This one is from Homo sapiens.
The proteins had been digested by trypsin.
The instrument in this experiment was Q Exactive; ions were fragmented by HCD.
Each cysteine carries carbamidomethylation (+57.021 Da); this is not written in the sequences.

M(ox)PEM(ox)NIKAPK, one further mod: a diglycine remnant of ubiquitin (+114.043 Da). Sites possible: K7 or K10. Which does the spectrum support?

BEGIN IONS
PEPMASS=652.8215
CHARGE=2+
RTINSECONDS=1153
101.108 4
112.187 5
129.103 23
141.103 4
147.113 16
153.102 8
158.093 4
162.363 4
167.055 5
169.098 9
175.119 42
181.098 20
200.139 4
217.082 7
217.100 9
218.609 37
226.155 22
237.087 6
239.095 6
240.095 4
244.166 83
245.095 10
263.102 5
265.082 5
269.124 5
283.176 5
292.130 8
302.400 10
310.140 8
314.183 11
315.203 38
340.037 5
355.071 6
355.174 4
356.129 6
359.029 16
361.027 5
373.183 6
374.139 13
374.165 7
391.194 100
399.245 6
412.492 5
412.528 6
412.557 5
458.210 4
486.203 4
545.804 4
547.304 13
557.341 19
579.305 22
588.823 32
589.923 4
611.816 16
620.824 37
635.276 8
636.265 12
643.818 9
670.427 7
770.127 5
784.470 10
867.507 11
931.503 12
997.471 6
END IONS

K7, not K10, is consistent with y1 at 147.113, y2 at 244.166 and y3 at 315.203. The modification resides on K7; written in full, M(ox)PEM(ox)NIK(gg)APK.

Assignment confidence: 0.99
Peak identities:
m/z 244.17: y2
m/z 315.20: y3
m/z 620.82: p-64^2
m/z 129.10: y1-18
m/z 226.16: y2-18
m/z 579.31: y9^2
m/z 181.10: b2-64
m/z 557.34: y4
m/z 147.11: y1
m/z 547.30: y9-64^2
m/z 374.14: b3
m/z 931.50: y7
m/z 867.51: y7-64
m/z 784.47: y6
m/z 245.10: b2
m/z 217.10: a2
m/z 643.82: p-18^2
m/z 310.14: b3-64
m/z 670.43: y5
m/z 356.13: b3-18
m/z 101.11: imm(K)